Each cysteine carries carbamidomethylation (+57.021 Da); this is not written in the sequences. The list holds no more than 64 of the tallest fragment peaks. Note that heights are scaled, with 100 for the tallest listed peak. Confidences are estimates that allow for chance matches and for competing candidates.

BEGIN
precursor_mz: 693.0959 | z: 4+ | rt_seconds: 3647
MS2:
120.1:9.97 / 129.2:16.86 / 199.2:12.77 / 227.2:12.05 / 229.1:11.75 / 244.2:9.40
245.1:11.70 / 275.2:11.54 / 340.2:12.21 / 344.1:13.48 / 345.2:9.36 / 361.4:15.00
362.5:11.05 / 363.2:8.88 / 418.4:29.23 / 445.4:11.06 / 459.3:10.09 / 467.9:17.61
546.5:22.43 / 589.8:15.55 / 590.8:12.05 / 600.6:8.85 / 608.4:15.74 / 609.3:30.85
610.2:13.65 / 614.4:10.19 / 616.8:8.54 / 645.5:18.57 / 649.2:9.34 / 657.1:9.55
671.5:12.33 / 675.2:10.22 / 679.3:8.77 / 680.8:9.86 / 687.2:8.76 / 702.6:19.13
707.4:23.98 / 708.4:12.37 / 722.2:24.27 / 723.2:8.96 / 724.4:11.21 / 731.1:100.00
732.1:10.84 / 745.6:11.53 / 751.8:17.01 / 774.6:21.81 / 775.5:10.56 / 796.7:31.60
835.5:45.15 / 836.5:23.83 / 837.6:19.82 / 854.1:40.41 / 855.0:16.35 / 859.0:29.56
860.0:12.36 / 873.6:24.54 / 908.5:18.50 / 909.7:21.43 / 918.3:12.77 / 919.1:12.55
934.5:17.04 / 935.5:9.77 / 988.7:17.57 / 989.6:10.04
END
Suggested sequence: LLEHDVQVEDMGGETQDVEVSALKK (0.99)
Chemical formula: C117H193N31O44S | Monoisotopic mass: 2768.3538 Da | Intensity explained: 55% | Bond coverage: 16 of 24 | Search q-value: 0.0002 | Precursor neutral mass: 2768.354 Da | Residues whose order the peaks leave open: E3-D5, G13-E14, T15-Q16, S21-L23
Ion assignments: y2 +KK at 275.2, y5 +SAL at 546.5, y6 +V at 645.5, y7 +E at 774.6, y8 +V at 873.6, y9 +D at 988.7, y11 2+ +TQ at 609.3, y13 2+ +GE at 702.6, y14 2+ +G at 731.1, y15 2+ +M at 796.7, y16 2+ +D at 854.1, b2 +LL at 227.2, b5 +EHD at 608.4, b6 +V at 707.4, b7 +Q at 835.5, b7 2+ at 418.4, b8 +V at 934.5, b8 2+ at 467.9, b10 2+ +ED at 589.8, y1-H2O at 129.2, b6 isotope at 708.4, y7 isotope at 775.5, b7 isotope at 836.5, b8 isotope at 935.5, y9 isotope at 989.6

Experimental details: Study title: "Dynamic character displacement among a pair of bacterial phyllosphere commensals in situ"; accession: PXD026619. Species in the dataset: Rhizobium sp. Leaf68 and Sphingomonas sp. Leaf257. Cell pellets lysed in urea with sonication, reduced, alkylated, trypsin digested, C18 desalted; analysed by nanoUPLC on Orbitrap Fusion Tribrid, 3% ACN/0.1% FA resolubilization. The digest was prepared with trypsin. For these measurements the instrument was Orbitrap Fusion and fragmentation was done by HCD. The fragment scans are low resolution (about ±0.5 m/z).